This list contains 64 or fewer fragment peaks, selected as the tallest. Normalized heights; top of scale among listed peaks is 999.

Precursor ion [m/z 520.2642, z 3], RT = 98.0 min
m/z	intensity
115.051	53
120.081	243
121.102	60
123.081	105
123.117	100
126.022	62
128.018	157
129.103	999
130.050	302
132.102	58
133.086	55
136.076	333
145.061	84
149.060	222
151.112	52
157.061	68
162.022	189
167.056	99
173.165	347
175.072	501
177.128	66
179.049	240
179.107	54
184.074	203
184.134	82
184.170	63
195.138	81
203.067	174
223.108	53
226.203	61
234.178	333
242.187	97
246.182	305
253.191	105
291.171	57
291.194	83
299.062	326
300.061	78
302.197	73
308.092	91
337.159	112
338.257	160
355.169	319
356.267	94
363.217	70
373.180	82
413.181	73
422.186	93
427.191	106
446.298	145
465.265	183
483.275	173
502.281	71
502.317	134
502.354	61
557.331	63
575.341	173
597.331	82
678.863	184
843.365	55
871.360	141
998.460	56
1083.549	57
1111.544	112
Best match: DSYDRSFLESLKV (prob. 99%)
Chemical formula: C69H107N17O24; Precursor mass error: +2.1 ppm; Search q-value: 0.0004; Precursor neutral mass: 1557.771 Da
Peak identities:
- 246.182: y2
- 446.298: y4
- 575.341: y5
- 597.331: y10++
- 678.863: y11++
- 203.067: b2
- 871.360: b7
- 557.331: y5-H2O
- 175.072: a2
- 843.365: a7
- 120.081: immonium F
- 136.076: immonium Y

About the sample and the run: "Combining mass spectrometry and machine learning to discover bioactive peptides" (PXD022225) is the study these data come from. In terms of species, the sample is from Mus musculus. The workflow contained no protease digestion step. Fragmented using HCD.